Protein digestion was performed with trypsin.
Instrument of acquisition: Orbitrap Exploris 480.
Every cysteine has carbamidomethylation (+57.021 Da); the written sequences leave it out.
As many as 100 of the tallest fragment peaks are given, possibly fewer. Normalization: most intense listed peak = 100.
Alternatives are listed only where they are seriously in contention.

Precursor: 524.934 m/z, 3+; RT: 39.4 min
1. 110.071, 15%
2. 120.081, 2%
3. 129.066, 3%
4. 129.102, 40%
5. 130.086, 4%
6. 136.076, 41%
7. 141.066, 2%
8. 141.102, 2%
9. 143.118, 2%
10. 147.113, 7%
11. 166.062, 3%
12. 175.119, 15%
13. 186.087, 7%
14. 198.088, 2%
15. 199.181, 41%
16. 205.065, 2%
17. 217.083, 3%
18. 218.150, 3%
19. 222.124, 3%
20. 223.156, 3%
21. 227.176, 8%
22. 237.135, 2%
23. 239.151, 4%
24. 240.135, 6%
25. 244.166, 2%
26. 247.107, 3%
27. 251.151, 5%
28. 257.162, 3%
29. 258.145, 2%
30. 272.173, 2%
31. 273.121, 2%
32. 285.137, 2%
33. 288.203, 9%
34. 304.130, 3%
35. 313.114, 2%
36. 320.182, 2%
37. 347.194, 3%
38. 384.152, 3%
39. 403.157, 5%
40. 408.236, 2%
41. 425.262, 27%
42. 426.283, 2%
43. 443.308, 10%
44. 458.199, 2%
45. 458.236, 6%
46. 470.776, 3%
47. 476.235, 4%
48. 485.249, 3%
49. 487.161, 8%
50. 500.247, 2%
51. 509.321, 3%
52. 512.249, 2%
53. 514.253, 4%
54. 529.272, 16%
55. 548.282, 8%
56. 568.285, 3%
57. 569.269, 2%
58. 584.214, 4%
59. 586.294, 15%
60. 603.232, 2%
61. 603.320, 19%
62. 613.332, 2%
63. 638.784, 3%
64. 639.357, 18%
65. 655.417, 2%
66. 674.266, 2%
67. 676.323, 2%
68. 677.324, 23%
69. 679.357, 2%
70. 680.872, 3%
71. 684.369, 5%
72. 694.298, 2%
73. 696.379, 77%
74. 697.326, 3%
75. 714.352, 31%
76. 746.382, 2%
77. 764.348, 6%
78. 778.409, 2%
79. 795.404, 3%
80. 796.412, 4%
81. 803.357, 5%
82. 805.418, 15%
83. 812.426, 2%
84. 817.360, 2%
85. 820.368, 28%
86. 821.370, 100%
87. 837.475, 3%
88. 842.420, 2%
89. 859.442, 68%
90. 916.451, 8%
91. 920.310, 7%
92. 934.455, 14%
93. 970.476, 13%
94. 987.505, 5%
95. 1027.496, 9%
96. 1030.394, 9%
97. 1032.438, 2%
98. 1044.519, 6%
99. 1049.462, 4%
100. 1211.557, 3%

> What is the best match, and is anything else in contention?
KQSGGAGQYGDVHIR
Chance of being right: 0.99

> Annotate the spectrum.
110.071 immonium H
120.081 b2-H2O 2+
129.066 int. GA
136.076 immonium Y
175.119 y1
186.087 int. GQ
223.156 int. HI-CO
237.135 int. VH
239.151 b2-H2O
240.135 b2-NH3
251.151 int. HI
257.162 b2
273.121 int. QSG
285.137 b7-NH3 2+
288.203 y2
320.182 y5 2+
408.236 y3-NH3
425.262 y3
458.236 b5
485.249 y8-H2O 2+
512.249 b6-NH3
514.253 y9-NH3 2+
529.272 b6
568.285 b7-H2O
569.269 b7-NH3
586.294 b7
639.357 y5
679.357 y6-NH3
696.379 y6
697.326 b8-NH3
714.352 b8
842.420 y7-NH3
859.442 y7
970.476 y8-NH3
987.505 y8
1027.496 y9-NH3
1032.438 b11-NH3
1044.519 y9
1049.462 b11

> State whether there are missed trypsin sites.
1, after K1.

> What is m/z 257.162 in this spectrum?
The ion b2 gives the peak at m/z 257.162; it corresponds to the first 2 residues (KQ), charge 1+.

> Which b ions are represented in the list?
b2, b5, b6, b7, b8 and b11.